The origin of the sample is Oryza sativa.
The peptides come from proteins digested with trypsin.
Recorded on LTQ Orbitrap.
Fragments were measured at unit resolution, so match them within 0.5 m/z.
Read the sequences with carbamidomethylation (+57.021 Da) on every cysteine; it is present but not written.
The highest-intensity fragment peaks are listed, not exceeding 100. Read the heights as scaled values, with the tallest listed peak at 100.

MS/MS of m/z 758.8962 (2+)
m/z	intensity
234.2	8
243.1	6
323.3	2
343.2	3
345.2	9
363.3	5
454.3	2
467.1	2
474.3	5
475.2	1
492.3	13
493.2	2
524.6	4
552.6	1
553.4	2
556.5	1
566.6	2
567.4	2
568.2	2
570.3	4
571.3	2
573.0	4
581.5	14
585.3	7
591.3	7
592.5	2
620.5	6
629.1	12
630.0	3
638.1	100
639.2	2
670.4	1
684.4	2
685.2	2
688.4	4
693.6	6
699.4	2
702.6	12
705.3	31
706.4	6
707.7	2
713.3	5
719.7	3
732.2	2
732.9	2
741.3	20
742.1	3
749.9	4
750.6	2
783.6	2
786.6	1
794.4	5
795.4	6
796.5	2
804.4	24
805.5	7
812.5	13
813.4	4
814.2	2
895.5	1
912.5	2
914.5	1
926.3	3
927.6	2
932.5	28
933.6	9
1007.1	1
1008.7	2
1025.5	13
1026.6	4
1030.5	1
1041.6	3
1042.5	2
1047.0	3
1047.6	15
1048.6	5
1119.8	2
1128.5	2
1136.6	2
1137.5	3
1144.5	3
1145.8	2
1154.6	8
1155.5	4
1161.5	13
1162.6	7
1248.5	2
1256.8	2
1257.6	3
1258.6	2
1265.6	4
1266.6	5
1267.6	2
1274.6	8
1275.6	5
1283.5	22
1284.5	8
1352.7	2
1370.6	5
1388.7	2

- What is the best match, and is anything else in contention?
  1) LELNDKVNVEESK: firm

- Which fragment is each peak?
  {"y_2": 234.2, "b_2": 243.1, "y_3-H2O": 345.2, "y_3": 363.3, "y_4-H2O": 474.3, "y_4": 492.3, "y_4 iso1": 493.2, "y_10++": 581.5, "b_5": 585.3, "y_5": 591.3, "y_11++": 638.1, "y_12++": 702.6, "y_6": 705.3, "y_6 iso1": 706.4, "b_6": 713.3, "parent-H2O++": 749.9, "b_7-H2O": 794.4, "b_7-NH3": 795.4, "b_7-NH3 iso1": 796.5, "y_7": 804.4, "y_7 iso1": 805.5, "b_7": 812.5, "b_7 iso1": 813.4, "y_8": 932.5, "y_8 iso1": 933.6, "b_9": 1025.5, "b_9 iso1": 1026.6, "y_9": 1047.6, "y_9 iso1": 1048.6, "b_10-H2O": 1136.6, "b_10-NH3": 1137.5, "y_10-NH3": 1144.5, "b_10": 1154.6, "b_10 iso1": 1155.5, "y_10": 1161.5, "y_10 iso1": 1162.6, "y_11-NH3": 1257.6, "y_11-NH3 iso1": 1258.6, "b_11-H2O": 1265.6, "b_11-NH3": 1266.6, "b_11-NH3 iso1": 1267.6, "y_11": 1274.6, "y_11 iso1": 1275.6, "b_11": 1283.5, "b_11 iso1": 1284.5, "b_12": 1370.6}